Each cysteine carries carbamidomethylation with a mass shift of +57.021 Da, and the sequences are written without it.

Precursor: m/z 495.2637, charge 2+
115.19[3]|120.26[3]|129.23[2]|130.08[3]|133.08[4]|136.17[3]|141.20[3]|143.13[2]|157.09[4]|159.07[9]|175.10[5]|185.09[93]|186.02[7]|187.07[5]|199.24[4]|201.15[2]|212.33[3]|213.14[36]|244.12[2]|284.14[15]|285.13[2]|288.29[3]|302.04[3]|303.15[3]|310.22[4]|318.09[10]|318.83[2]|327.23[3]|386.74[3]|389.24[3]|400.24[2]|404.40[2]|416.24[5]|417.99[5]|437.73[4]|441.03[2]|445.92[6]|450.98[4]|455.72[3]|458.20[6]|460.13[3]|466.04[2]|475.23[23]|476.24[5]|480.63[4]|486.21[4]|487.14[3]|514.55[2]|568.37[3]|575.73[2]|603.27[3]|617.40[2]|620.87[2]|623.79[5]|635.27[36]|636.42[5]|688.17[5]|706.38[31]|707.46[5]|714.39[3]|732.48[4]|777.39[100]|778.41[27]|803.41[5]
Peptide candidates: {"VIAACGGSVR": "99%"}
Precursor error: +0.5 ppm; Share of listed intensity explained: 72%; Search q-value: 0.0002
Fragment matches:
115.19[3] = unknown|120.26[3] = unknown|129.23[2] = unknown|130.08[3] = unknown|133.08[4] = unknown|136.17[3] = unknown|141.20[3] = unknown|143.13[2] = unknown|157.09[4] = y1-H2O|159.07[9] = unknown|175.10[5] = y1|185.09[93] = a2|186.02[7] = unknown|187.07[5] = unknown|199.24[4] = unknown|201.15[2] = unknown|212.33[3] = unknown|213.14[36] = b2|244.12[2] = unknown|284.14[15] = b3|285.13[2] = unknown|288.29[3] = unknown|302.04[3] = unknown|303.15[3] = unknown|310.22[4] = unknown|318.09[10] = y6(2+)|318.83[2] = unknown|327.23[3] = a4|386.74[3] = unknown|389.24[3] = unknown|400.24[2] = y4-H2O|404.40[2] = unknown|416.24[5] = unknown|417.99[5] = unknown|437.73[4] = unknown|441.03[2] = unknown|445.92[6] = unknown|450.98[4] = unknown|455.72[3] = unknown|458.20[6] = y5-NH3|460.13[3] = unknown|466.04[2] = unknown|475.23[23] = y5|476.24[5] = y5 iso1|480.63[4] = unknown|486.21[4] = unknown|487.14[3] = unknown|514.55[2] = unknown|568.37[3] = unknown|575.73[2] = unknown|603.27[3] = unknown|617.40[2] = unknown|620.87[2] = unknown|623.79[5] = unknown|635.27[36] = y6|636.42[5] = y6 iso1|688.17[5] = unknown|706.38[31] = y7|707.46[5] = y7 iso1|714.39[3] = unknown|732.48[4] = unknown|777.39[100] = y8|778.41[27] = y8 iso1|803.41[5] = unknown

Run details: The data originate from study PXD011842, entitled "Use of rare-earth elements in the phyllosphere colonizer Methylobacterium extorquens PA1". Species of origin: Methylorubrum extorquens PA1. Sample conditions: strain: PA1; material: bacterial cells. Digested with trypsin. MS2 spectra: HCD, acquired on Orbitrap Fusion. The fragment scans are low resolution (about ±0.5 m/z).